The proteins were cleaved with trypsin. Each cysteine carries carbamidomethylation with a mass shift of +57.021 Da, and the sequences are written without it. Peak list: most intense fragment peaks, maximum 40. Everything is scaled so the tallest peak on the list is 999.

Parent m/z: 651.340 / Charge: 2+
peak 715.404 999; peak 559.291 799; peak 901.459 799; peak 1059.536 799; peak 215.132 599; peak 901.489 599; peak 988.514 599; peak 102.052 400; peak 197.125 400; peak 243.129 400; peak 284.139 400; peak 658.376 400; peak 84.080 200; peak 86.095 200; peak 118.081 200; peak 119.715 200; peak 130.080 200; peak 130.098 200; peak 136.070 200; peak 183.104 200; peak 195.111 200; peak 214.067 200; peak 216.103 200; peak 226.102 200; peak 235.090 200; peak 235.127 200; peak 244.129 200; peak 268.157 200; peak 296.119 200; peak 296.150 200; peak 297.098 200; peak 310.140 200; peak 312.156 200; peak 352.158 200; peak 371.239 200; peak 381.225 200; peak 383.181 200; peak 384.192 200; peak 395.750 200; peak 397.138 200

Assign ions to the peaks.
559.291 = y4, 658.376 = y5 +V, 901.459 = y7 +WG, 988.514 = y8 +S, 1059.536 = y9 +A, 243.129 = b2 +EL, 102.052 = a1, 86.095 = L/I immonium

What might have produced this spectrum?
1. ELASWGVPWTR (98%)

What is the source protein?
Fumarate reductase flavoprotein subunit (frdA, O06913, Helicobacter pylori), residues 99 to 109.